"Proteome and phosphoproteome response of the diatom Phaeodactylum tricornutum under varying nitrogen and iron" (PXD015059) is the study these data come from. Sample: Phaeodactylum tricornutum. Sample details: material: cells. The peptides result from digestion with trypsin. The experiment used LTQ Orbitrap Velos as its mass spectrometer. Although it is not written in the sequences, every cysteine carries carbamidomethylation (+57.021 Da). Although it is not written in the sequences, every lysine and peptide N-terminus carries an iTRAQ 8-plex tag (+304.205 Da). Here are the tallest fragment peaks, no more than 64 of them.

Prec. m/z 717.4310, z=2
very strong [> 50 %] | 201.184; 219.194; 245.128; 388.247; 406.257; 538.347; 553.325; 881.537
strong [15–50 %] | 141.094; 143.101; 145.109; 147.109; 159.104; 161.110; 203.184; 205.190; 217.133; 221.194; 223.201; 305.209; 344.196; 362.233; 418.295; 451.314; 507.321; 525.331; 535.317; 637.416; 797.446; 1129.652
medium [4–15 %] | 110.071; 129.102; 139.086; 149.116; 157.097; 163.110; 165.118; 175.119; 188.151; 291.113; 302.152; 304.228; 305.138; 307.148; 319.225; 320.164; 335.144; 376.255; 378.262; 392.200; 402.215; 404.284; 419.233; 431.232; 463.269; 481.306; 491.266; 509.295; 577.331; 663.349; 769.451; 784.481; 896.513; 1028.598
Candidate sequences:
#1 TFPFVSK (99%)
Mods: only the fixed ones
Formula: C55[13C]14H108N14[15N]2O16
Precursor error: -4.5 ppm
Matched intensity: 36%
Protein match: Carbamoyl-phosphate synthase (glutamine-hydrolyzing) (PTTT1_LOCUS19455, A0A8J9TBH4)
Residues the ladder does not order: none
Assigned peaks:
305.209 → intact tag
344.196 → int. PFV
378.262 → a1
406.257 → b1
451.314 → y1
491.266 → int. FPFV
525.331 → a2
535.317 → b2-H2O
538.347 → y2
553.325 → b2
637.416 → y3
769.451 → a4
784.481 → y4
797.446 → b4
881.537 → y5
896.513 → b5
1028.598 → y6